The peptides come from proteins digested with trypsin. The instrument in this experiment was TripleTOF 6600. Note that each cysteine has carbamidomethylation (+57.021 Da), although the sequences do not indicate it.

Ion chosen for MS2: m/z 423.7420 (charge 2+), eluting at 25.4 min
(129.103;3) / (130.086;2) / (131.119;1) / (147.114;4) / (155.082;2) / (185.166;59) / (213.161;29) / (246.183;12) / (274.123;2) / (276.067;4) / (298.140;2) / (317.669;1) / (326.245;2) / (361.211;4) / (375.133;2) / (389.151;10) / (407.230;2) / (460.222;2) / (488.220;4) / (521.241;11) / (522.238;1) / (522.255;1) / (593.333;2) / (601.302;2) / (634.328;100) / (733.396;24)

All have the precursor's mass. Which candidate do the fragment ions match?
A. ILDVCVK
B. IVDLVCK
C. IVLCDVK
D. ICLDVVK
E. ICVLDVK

Answer: C
b and y ion matches: 4 for A, 5 for B, 10 for C, 5 for D and 6 for E.

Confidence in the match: 0.99
Explained peaks: y1 147.114 | y2 246.183 | y3 361.211 | y4 521.241 | y5 634.328 | y5^2+ 317.669 | y6 733.396 | b2 213.161 | b3 326.245 | b5 601.302 | y1-H2O 129.103 | y1-NH3 130.086 | a2 185.166 | internal-LC 274.123 | internal-CD 276.067 | internal-CDV 375.133 | internal-LCD 389.151 | internal-VLCD 488.220 | y4 isotope 522.238